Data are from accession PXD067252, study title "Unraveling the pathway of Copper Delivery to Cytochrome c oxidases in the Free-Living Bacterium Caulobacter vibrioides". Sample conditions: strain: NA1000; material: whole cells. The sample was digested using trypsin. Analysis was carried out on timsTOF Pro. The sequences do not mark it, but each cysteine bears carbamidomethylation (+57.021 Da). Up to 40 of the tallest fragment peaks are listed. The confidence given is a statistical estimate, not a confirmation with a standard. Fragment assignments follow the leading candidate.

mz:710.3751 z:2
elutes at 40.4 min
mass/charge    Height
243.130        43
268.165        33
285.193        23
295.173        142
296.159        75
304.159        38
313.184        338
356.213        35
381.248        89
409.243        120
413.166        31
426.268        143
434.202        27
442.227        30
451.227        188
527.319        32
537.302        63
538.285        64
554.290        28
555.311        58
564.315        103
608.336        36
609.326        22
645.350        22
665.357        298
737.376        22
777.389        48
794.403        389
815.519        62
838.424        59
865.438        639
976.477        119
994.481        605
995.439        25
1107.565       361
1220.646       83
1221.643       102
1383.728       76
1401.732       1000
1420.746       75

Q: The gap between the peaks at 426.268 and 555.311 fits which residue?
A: Subtraction gives 129.043, which matches the residue mass of glutamate (E) (129.043).

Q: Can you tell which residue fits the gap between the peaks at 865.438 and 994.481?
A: The gap equals 129.043 and corresponds to glutamate (E), which has a residue mass of 129.043.

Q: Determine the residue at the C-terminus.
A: It is arginine (R).

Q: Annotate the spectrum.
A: y2 = 304.159, y3 = 451.227, y4 = 564.315, y5 = 665.357, y6 = 794.403, y7 = 865.438, y8 = 994.481, y9 = 1107.565, y9++ = 554.290, y10 = 1220.646, b3 = 313.184, b4 = 426.268, b5 = 555.311, y3-NH3 = 434.202, y8-H2O = 976.477, b3-H2O = 295.173, b3-NH3 = 296.159, b4-NH3 = 409.243, b5-H2O = 537.302, b5-NH3 = 538.285, b6-H2O = 608.336, b6-NH3 = 609.326, b7-H2O = 737.376, b8-H2O = 838.424, a3 = 285.193, a5 = 527.319, LE internal = 243.130, y10 13C = 1221.643

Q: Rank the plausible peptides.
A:
1) QALLEAETIFER (0.99)

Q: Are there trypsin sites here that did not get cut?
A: No.

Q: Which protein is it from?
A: Lon endopeptidase-related protein (CCNA_00108, A0A0H3C586), residues 190 to 201.

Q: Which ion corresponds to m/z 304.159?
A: Ion y2 is the peak at m/z 304.159: the last 2 residues (ER), charge 1+.